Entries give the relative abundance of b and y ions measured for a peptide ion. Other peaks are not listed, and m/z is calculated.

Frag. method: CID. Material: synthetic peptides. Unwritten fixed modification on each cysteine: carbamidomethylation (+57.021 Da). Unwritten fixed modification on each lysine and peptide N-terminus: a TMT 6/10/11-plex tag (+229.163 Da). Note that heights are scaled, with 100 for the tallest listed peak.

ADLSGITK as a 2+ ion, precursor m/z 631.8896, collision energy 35
301.207 13 b1+
376.276 24 y1+
416.234 100 b2+
477.323 37 y2+
529.318 24 b3+
590.407 8 y3+
616.350 22 b4+
647.429 26 y4+
673.372 19 b5+
734.461 45 y5+
786.456 26 b6+
847.545 80 y6+
887.504 12 b7+
962.572 23 y7+

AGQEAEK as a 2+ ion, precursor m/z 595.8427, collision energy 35
301.207 24 b1+
353.203 1 y4++
358.229 34 b2+
376.276 100 y1+
417.232 7 y5++
445.743 2 y6++
486.287 49 b3+
505.318 35 y2+
576.355 86 y3+
615.330 87 b4+
686.367 25 b5+
705.398 41 y4+
815.410 69 b6+
833.457 39 y5+
890.478 56 y6+

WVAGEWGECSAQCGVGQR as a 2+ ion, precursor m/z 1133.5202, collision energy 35
360.199 7 y3+
416.250 48 b1+
515.318 48 b2+
516.289 22 y5+
561.743 67 y10++
586.355 44 b3+
643.377 26 b4+
654.775 4 y12++
676.320 19 y6+
747.814 7 y13++
772.419 100 b5+
804.378 19 y7+
840.846 7 y15++
875.415 22 y8+
876.365 7 y16++
958.498 48 b6+
962.447 52 y9+
1015.520 22 b7+
1122.478 19 y10+
1144.562 22 b8+
1251.521 19 y11+
1304.593 15 b9+
1308.542 85 y12+
1391.625 11 b10+
1462.662 11 b11+
1494.621 96 y13+
1590.721 22 b12+
1623.664 15 y14+
1680.685 59 y15+
1750.751 7 b13+
1751.722 70 y16+
1807.773 4 b14+
1850.791 41 y17+
1906.841 19 b15+

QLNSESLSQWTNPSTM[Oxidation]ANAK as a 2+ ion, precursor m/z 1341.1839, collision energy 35
376.276 3 y1+
447.313 8 y2+
471.313 5 b2+
561.356 11 y3+
585.356 11 b3+
632.393 13 y4+
672.388 6 b4+
779.428 9 y5+
801.430 34 b5+
880.476 4 y6+
888.462 19 b6+
967.508 5 y7+
1001.547 53 b7+
1064.561 69 y8+
1088.578 28 b8+
1106.031 5 y18++
1178.604 29 y9+
1216.637 46 b9+
1279.651 26 y10+
1402.716 33 b10+
1465.731 25 y11+
1503.764 31 b11+
1593.789 7 y12+
1617.807 100 b12+
1680.821 21 y13+
1714.860 3 b13+
1793.905 3 y14+
1801.892 6 b14+
1880.937 9 y15+
1902.939 3 b15+

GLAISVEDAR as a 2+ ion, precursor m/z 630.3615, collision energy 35
246.156 52 y2+
287.192 4 b1+
361.183 4 y3+
400.276 6 b2+
471.313 11 b3+
490.226 1 y4+
584.397 15 b4+
589.294 1 y5+
671.429 7 b5+
676.326 7 y6+
770.497 6 b6+
789.410 5 y7+
860.447 7 y8+
899.540 11 b7+
973.531 3 y9+
1014.567 100 b8+
1085.604 5 b9+

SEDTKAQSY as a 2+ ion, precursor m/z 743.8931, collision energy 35
317.202 5 b1+
446.245 13 b2+
510.292 23 b5++
545.811 22 b6++
561.272 100 b3+
585.796 1 y8++
609.840 88 b7++
653.356 56 b8++
662.319 53 b4+
825.467 7 y5+
926.514 84 y6+
1019.577 3 b5+
1041.541 13 y7+
1090.615 4 b6+
1170.584 5 y8+

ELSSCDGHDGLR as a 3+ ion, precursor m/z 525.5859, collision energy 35
173.116 2 y3++
175.119 20 y1+
230.629 15 y4++
288.203 4 y2+
299.159 32 y5++
327.670 56 y6++
345.224 84 y3+
359.213 18 b1+
385.183 18 y7++
460.251 100 y4+
465.198 32 y8++
472.297 43 b2+
508.714 74 y9++
552.230 11 y10++
558.253 34 b8++
559.329 43 b3+
597.310 37 y5+
608.772 21 y11++
615.767 90 b9++
644.277 41 b10++
646.361 45 b4+
654.332 64 y6+
700.819 32 b11++
769.359 39 y7+
806.392 9 b5+
921.419 49 b6+
929.389 8 y8+
978.440 25 b7+
1016.421 4 y9+
1103.453 2 y10+

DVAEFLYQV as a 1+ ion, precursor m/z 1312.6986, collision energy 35
444.266 6 b2+
515.303 9 b3+
644.345 33 b4+
791.414 63 b5+
904.498 100 b6+
1067.561 95 b7+
1195.620 96 b8+

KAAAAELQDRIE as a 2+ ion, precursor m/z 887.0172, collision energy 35
417.246 50 y3+
487.251 2 y8++
500.813 18 b6++
532.273 4 y4+
557.355 8 b7++
558.288 4 y10++
587.428 34 b1+
621.385 18 b8++
658.465 17 b2+
660.331 6 y5+
678.898 31 b9++
729.502 21 b3+
756.949 100 b10++
773.415 53 y6+
800.539 27 b4+
813.491 40 b11++
871.577 17 b5+
902.458 3 y7+
973.495 15 y8+
1000.619 54 b6+
1044.532 14 y9+
1113.703 15 b7+
1115.569 24 y10+
1186.606 43 y11+
1241.762 10 b8+
1356.789 76 b9+